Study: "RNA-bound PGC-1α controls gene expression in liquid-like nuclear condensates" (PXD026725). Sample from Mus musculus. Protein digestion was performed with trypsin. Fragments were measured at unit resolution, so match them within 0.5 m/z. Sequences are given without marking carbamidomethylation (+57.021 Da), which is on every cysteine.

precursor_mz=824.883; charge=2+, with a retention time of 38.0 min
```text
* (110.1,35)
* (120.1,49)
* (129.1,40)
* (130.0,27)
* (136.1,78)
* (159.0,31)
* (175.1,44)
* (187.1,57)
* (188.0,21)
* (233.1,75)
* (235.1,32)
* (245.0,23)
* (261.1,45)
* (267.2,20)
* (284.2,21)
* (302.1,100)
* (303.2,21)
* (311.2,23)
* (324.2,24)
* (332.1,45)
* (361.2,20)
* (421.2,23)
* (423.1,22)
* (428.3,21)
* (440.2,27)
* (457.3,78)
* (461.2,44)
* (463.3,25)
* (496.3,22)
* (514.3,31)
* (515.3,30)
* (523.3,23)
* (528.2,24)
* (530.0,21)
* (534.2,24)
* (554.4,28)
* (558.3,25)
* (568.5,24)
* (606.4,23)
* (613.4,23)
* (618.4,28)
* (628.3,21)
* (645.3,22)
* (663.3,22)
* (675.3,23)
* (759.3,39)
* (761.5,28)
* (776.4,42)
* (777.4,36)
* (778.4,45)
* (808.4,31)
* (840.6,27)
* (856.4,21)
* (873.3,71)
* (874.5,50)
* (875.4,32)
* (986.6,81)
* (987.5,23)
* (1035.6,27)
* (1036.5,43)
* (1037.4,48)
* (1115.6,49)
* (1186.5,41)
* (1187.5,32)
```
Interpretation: DSPYAEINNSTPANR
Conf.: confident, 99%
Other candidates: n/a
Molecular formula: C68H105N21O27
Share of listed intensity explained: 37%
Bonds covered: 8 of 14
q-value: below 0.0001
Species: Mus musculus
Observed mass: 1647.751 Da
Residues whose order the peaks leave open: D1-P3, N9-S10, P12-R15
Peak assignments:
immonium Y: 136.1
y1+ or a2+: 175.1
y4-NH3+: 440.2
y4+: 457.3
b4+: 463.3
b5+: 534.2
y5+: 558.3
y6-NH3+: 628.3
y6+ or b6-H2O+: 645.3
b6+: 663.3
y12++: 675.3
y7+: 759.3
b7+: 776.4
y8-NH3+: 856.4
y8+: 873.3
y8+ isotope: 874.5
y9+: 986.6
y9+ isotope: 987.5
y10+: 1115.6
y11+: 1186.5
y11+ isotope: 1187.5